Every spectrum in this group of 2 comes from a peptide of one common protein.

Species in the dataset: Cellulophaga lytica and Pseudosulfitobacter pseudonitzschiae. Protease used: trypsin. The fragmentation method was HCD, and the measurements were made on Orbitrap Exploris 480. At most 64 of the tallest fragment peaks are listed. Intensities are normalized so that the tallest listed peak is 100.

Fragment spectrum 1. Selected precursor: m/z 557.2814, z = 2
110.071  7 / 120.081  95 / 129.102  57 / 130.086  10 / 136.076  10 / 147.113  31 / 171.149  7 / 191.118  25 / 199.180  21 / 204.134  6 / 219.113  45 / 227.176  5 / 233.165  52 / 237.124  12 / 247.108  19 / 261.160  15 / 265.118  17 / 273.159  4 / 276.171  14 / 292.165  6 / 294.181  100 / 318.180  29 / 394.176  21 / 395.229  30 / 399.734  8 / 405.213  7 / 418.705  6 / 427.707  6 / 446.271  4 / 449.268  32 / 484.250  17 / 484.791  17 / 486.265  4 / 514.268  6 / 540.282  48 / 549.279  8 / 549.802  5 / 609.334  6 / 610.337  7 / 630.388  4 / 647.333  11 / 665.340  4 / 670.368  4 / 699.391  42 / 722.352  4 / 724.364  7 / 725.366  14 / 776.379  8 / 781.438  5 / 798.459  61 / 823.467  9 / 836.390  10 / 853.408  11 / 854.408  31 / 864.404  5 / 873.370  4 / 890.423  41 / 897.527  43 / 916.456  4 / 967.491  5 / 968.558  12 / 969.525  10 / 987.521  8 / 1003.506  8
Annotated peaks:
318.180: y3
446.271: y4
609.334: y5
724.364: y6
853.408: y7
261.160: b2
836.390: y7-NH3
233.165: a2
120.081: Imm-F
136.076: Imm-Y
Peptide: FLEDYKKGN (0.99)

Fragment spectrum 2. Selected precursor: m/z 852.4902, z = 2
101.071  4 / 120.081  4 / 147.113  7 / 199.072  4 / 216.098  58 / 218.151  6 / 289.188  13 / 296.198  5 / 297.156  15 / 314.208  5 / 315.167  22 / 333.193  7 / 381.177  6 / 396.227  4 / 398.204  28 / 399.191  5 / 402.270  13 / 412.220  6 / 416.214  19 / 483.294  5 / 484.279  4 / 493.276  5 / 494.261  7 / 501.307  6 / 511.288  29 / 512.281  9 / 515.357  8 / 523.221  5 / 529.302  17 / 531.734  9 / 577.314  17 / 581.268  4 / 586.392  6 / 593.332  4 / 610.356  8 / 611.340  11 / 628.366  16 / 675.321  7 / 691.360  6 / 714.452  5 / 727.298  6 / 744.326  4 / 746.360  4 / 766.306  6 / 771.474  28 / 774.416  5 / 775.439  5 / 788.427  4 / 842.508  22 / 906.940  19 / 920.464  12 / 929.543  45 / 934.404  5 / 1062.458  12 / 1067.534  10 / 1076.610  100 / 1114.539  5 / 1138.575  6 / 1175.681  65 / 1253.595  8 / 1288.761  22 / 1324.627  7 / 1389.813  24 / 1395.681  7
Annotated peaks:
147.113: y1
218.151: y2
289.188: y3
402.270: y4
515.357: y5
586.392: y6
714.452: y7
771.474: y8
842.508: y9
929.543: y10
1076.610: y11
1175.681: y12
1288.761: y13
1389.813: y14
216.098: b2
315.167: b3
416.214: b4
529.302: b5
628.366: b6
775.439: b7
199.072: b2-NH3
297.156: b3-H2O
398.204: b4-H2O
399.191: b4-NH3
511.288: b5-H2O
610.356: b6-H2O
611.340: b6-NH3
501.307: a5
296.198: int VTL-H2O
314.208: int VTL
101.071: Imm-Q
120.081: Imm-F
Peptide: TNVTLVFSAGQALLAAK (0.99)

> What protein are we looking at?
Probable transaldolase (tal, F0R9Y7, Cellulophaga lytica).

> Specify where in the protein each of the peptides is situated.
TNVTLVFSAGQALLAAK (108-124), FLEDYKKGN (209-217).

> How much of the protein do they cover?
Out of 217 residues, 26; that is 12%.